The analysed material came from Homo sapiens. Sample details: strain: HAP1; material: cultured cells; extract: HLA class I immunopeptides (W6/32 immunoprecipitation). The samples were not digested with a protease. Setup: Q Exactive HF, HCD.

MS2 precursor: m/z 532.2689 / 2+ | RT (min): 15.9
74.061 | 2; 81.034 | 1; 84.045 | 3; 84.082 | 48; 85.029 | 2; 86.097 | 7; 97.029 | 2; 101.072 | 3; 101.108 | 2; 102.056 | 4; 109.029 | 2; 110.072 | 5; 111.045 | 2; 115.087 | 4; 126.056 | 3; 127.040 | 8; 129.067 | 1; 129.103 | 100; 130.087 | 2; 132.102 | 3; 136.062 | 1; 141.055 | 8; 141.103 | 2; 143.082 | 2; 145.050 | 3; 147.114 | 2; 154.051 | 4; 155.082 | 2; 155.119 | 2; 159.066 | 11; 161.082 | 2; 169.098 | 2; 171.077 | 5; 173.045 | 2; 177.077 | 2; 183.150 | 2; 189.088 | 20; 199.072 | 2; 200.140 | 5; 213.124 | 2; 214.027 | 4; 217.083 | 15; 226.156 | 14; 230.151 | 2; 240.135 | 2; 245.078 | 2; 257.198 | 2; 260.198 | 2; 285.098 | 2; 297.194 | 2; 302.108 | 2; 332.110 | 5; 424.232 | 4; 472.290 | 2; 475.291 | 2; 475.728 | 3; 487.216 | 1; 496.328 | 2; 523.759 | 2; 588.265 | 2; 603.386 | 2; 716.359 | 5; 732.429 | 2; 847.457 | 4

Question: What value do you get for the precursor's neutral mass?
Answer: 1062.523 Da, obtained as 2 × (m/z − 1.00728).

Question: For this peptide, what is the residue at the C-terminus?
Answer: Leucine or isoleucine, symbol L/I.

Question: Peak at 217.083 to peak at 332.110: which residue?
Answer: Difference 115.027, in line with aspartate (D) (residue mass 115.027).

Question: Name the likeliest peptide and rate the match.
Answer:
* SEDEKNTKL | high, 99%

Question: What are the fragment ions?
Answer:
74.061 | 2 immonium T; 81.034 | 1 ?; 84.045 | 3 immonium E-H2O; 84.082 | 48 immonium K-NH3; 85.029 | 2 ?; 86.097 | 7 immonium L/I; 97.029 | 2 ?; 101.072 | 3 ?; 101.108 | 2 immonium K; 102.056 | 4 immonium E; 109.029 | 2 ?; 110.072 | 5 ?; 111.045 | 2 ?; 115.087 | 4 ?; 126.056 | 3 ?; 127.040 | 8 ?; 129.067 | 1 ?; 129.103 | 100 ?; 130.087 | 2 ?; 132.102 | 3 y1; 136.062 | 1 ?; 141.055 | 8 ?; 141.103 | 2 ?; 143.082 | 2 ?; 145.050 | 3 ?; 147.114 | 2 ?; 154.051 | 4 ?; 155.082 | 2 ?; 155.119 | 2 ?; 159.066 | 11 ?; 161.082 | 2 ?; 169.098 | 2 ?; 171.077 | 5 ?; 173.045 | 2 ?; 177.077 | 2 ?; 183.150 | 2 ?; 189.088 | 20 a2; 199.072 | 2 b2-H2O; 200.140 | 5 ?; 213.124 | 2 ?; 214.027 | 4 ?; 217.083 | 15 b2; 226.156 | 14 ?; 230.151 | 2 ?; 240.135 | 2 ?; 245.078 | 2 ?; 257.198 | 2 ?; 260.198 | 2 y2; 285.098 | 2 ?; 297.194 | 2 ?; 302.108 | 2 ?; 332.110 | 5 b3; 424.232 | 4 y7++; 472.290 | 2 ?; 475.291 | 2 y4; 475.728 | 3 ?; 487.216 | 1 ?; 496.328 | 2 ?; 523.759 | 2 precursor-NH3++; 588.265 | 2 ?; 603.386 | 2 y5; 716.359 | 5 ?; 732.429 | 2 y6; 847.457 | 4 y7

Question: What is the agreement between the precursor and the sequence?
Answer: Error in ppm: +3.7 (calculated m/z 532.2669).

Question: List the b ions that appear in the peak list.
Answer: b2 and b3.

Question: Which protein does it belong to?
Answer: E3 ubiquitin-protein ligase HECTD1 (HECTD1, Q9ULT8), residues 2380 to 2388.

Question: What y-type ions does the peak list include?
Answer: y1, y2, y4, y5, y6 and y7.